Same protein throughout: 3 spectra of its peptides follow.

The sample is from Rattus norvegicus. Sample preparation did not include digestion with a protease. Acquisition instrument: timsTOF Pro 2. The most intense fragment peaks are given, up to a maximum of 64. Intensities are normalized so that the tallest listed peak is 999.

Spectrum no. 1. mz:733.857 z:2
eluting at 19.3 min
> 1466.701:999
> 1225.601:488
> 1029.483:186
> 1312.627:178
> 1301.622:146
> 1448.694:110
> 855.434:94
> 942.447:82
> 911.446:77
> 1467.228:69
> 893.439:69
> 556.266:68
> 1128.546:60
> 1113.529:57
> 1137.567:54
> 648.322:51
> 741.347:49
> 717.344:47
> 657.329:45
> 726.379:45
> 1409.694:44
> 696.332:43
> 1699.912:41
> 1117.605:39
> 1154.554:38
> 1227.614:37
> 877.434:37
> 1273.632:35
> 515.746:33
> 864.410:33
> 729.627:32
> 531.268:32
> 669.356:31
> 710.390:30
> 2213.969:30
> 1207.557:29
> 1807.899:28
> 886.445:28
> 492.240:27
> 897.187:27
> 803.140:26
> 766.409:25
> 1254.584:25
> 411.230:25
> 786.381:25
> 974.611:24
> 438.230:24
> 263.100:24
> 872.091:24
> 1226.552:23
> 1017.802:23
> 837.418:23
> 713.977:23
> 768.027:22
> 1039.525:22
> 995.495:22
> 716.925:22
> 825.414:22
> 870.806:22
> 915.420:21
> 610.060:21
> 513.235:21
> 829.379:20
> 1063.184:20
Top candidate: GPSPVSSEGIKDFF
Match probability: 0.99
Fragment ions:
parent	1466.70
y11	1225.60
y9	1029.48
y12	1312.63
b13	1301.62
y7	855.43
y8	942.45
b10	911.45
b10-H2O	893.44
y4	556.27
y10	1128.55
b8	741.35
y6	726.38
y13	1409.69
y13-H2O^2	696.33
b12	1154.55
a13	1273.63
y5	669.36
b5	438.23
internal DF	263.10
y7-H2O	837.42
b11	1039.53

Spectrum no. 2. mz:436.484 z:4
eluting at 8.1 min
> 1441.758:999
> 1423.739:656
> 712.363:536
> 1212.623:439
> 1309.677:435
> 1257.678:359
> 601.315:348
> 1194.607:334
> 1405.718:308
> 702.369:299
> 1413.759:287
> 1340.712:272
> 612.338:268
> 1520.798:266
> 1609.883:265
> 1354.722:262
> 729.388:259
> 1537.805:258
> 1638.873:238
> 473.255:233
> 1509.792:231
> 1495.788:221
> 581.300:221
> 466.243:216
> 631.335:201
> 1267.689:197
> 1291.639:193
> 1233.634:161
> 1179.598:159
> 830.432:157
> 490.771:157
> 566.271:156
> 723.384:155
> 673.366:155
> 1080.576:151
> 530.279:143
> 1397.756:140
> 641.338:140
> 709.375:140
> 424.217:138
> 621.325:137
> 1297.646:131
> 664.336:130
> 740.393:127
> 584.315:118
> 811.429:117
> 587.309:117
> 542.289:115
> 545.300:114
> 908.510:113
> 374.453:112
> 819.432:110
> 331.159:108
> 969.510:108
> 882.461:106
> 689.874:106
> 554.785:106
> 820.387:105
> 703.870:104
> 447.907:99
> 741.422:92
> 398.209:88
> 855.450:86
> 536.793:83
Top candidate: TKDKSAAQKNKGPSPVS
Match probability: 0.99
Fragment ions:
b14	1441.76
b14-H2O	1423.74
b14-H2O^2	712.36
b12	1257.68
b7	702.37
a14	1413.76
b15-H2O	1520.80
b13	1354.72
b4	473.26
y15-H2O	1495.79
b6	631.34
b8	830.43
y13^3	424.22
b5-H2O	542.29
b16^2	819.43
internal DKS	331.16
b10^2	536.79

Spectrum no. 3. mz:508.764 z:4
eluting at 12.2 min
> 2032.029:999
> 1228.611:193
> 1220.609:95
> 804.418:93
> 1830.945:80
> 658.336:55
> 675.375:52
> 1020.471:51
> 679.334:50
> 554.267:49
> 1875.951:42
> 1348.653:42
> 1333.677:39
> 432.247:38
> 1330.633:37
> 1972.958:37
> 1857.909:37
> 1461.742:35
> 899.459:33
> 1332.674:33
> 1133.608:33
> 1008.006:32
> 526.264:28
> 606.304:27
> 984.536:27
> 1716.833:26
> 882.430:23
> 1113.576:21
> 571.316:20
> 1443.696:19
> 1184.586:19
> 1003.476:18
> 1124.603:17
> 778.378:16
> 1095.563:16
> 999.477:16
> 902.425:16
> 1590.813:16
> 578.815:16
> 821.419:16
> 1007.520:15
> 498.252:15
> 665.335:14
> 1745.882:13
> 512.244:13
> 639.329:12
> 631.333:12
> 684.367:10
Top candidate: REREIQSITDESRGSIR
Match probability: 0.99
Fragment ions:
parent	2032.03
b10	1228.61
y11	1220.61
y7	804.42
y6-NH3	658.34
y6	675.38
y9	1020.47
b11^2	679.33
b4-NH3	554.27
y16	1875.95
y12	1348.65
y4	432.25
y12-H2O	1330.63
b16	1857.91
y13	1461.74
b7	899.46
y10	1133.61
b10-NH3^2	606.30
b7-NH3	882.43
b9	1113.58
y5-NH3	571.32
y13-H2O	1443.70
y9-NH3	1003.48
b9-H2O	1095.56
y8-NH3	902.43
y14	1590.81
b8-NH3^2	498.25
b5	684.37

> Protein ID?
Solute carrier family 12 member 5 (Slc12a5, Q63633).

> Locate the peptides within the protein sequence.
REREIQSITDESRGSIR (949-965), TKDKSAAQKNKGPSPVS (1032-1048), GPSPVSSEGIKDFF (1043-1056).

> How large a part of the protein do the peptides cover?
Of the 1139 residues in the protein, the peptides cover 42, or 4%.